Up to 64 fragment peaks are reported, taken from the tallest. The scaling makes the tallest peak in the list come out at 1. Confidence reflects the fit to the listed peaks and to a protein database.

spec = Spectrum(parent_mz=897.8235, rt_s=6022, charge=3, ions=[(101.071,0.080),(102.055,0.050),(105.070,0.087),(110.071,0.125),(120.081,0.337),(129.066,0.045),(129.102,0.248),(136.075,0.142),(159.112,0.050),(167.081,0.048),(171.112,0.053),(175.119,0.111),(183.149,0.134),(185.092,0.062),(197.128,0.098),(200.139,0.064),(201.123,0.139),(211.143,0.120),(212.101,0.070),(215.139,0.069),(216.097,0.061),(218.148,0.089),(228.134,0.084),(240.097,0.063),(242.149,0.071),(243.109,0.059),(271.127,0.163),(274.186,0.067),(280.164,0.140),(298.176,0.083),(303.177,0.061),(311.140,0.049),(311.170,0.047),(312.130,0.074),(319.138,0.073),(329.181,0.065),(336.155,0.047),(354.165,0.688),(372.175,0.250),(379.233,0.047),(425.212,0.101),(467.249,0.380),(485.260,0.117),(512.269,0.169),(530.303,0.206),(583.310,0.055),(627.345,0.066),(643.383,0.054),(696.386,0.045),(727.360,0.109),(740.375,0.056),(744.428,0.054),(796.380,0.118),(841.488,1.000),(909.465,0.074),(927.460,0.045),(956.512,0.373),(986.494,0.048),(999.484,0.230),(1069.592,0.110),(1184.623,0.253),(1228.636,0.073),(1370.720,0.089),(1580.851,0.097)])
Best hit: [Formyl]-EITINQSLLAPLSVDIDPTIQQVR
Confidence in the match: 0.90
Error: -0.1 ppm | Explained intensity: 70% | Bonds covered: 15 of 23 | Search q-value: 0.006 | Species: Mus musculus
Assigned peaks:
imm(Q): 101.071
imm(E): 102.055
y1: 175.119
internal PL-CO: 183.149
internal IT-H2O: 197.128
internal IN-CO: 200.139
internal SL: 201.123
internal PL: 211.143
internal IT: 215.139
internal QS: 216.097
internal IN: 228.134
internal IQ: 242.149
internal NQ: 243.109
b2: 271.127
y2: 274.186
internal PLS-H2O: 280.164
internal PLS: 298.176
internal TIN-H2O: 311.170
internal TIN: 329.181
b3-H2O: 354.165
b3: 372.175
b4-H2O: 467.249
b4: 485.260
internal PLSVD: 512.269
y4: 530.303
y5: 643.383
b6: 727.360
y6: 744.428
b7-H2O: 796.380
y7: 841.488
b8-H2O: 909.465
y8: 956.512
y9: 1069.592
y10: 1184.623
y12: 1370.720
y14: 1580.851

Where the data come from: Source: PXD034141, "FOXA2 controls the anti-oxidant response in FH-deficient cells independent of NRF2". Derived from Mus musculus. Sample conditions: strain: Fh1fl/fl cell line; material: cells; genotype: wild type (Fh1 floxed); time: 48 hours culture; extract: RIME immunoprecipitation, on-bead tryptic digest. Enzyme used for proteolysis: trypsin. Mass spectrometer: Q Exactive HF. Fragmentation method: HCD.